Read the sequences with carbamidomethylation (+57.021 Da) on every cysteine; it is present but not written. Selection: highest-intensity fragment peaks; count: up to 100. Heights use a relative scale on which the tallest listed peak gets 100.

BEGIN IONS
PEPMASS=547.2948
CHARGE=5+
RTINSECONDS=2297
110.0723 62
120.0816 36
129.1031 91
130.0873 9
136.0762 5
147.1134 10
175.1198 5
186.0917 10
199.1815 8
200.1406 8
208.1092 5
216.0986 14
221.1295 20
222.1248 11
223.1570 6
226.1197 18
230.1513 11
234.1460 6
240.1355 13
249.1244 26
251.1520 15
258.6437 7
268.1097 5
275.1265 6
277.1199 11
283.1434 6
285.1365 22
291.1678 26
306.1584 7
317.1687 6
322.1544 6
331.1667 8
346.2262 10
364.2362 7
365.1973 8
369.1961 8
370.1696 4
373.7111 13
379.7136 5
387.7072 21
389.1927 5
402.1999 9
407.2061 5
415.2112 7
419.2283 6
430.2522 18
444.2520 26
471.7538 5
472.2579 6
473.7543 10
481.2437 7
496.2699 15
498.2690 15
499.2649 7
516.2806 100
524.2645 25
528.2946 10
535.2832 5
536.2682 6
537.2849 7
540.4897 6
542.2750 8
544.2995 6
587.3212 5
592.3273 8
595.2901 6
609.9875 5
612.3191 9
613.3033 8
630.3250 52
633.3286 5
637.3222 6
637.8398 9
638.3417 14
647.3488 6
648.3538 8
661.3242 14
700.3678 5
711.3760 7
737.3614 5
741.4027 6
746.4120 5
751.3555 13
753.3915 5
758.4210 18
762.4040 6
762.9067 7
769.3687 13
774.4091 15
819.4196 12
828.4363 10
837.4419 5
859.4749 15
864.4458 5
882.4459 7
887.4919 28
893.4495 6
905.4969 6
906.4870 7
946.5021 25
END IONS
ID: EKFHHLIPAHTFTNISTKNPQGSK 0.99
PTMs: none | Formula: C123H190N36O35 | Theoretical neutral mass: 2731.4194 Da | Precursor error: +6.6 ppm | Share of listed intensity explained: 72% | From protein: Endonuclease/exonuclease/phosphatase family domain-containing protein 1 (EEPD1, Q7L9B9) | Organism: Homo sapiens
Identified fragments: y5 (516.2806), y1-H2O (129.1031), immonium H (110.0723), y6 (630.3250), immonium F (120.0816), b7-H2O (887.4919), y3 (291.1678), TF internal (249.1244), b7-H2O++ (444.2520), b4-H2O (524.2645), y9 (946.5021), FH internal (285.1365), b6-H2O++ (387.7072), TF-CO internal (221.1295), y7 (758.4210), PQ internal (226.1197), y8 (859.4749), HL internal (251.1520), y5-H2O (498.2690), b6-H2O (774.4091), TN internal (216.0986), b5-H2O (661.3242), b2-H2O (240.1355), a2 (230.1513), b14-H2O++ (828.4363), b9-H2O++ (528.2946), y9++ (473.7543), y1 (147.1134), y1-NH3 (130.0873), y4-NH3 (402.1999), y12++ (637.8398), y6-H2O (612.3191), b4 (542.2750), y6-NH3 (613.3033), b5-H2O++ (331.1667), HLI internal (364.2362), y13++ (711.3760), y5++ (258.6437), PAH internal (306.1584), b7 (905.4969), b11-H2O++ (647.3488), PQG internal (283.1434), y4 (419.2283), HL-CO internal (223.1570), y2 (234.1460), HH internal (275.1265), y7++ (379.7136), y17+++ (609.9875), b14++ (837.4419), FHHL internal (535.2832), y14-NH3++ (753.3915), PAHT internal (407.2061), y11++ (587.3212)

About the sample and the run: The biological material was derived from Homo sapiens. The sample was digested using trypsin. How were the ions fragmented? By HCD.